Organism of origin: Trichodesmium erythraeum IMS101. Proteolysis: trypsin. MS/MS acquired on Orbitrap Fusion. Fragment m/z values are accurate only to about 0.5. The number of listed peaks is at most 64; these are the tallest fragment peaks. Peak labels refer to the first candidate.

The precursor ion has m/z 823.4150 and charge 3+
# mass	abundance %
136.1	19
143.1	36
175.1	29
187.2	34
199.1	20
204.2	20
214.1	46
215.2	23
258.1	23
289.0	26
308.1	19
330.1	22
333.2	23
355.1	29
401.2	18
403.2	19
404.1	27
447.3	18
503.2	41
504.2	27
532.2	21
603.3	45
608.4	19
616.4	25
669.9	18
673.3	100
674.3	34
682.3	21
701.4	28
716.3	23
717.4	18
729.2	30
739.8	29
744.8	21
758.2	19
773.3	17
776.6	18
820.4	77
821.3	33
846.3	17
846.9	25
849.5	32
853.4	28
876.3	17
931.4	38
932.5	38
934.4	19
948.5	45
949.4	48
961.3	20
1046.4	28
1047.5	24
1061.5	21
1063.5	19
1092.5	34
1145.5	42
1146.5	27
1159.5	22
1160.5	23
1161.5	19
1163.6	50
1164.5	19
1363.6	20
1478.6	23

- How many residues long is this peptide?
  It has 22 residues.

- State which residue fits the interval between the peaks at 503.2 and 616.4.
  Gap 113.2: leucine or isoleucine (L/I), residue mass 113.1.

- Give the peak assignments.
  175.1  y1 +R
404.1  y3 +ND
503.2  y4 +V
616.4  y5 +I
673.3  y6 +G
820.4  y7 +F
948.5  y8 +Q
1061.5  y9 +I
931.4  b9
1046.4  b10 +D
1159.5  b11 +L
187.2  a2
401.2  a4
603.3  a6
674.3  y6 isotope
821.3  y7 isotope

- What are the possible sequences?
  LTVDDSGKDDLFTIQFGIVNDR
Estimated probability: 99%

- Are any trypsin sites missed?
  Missed after K8; count 1.

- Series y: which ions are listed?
  y1, y3, y4, y5, y6, y7, y8 and y9.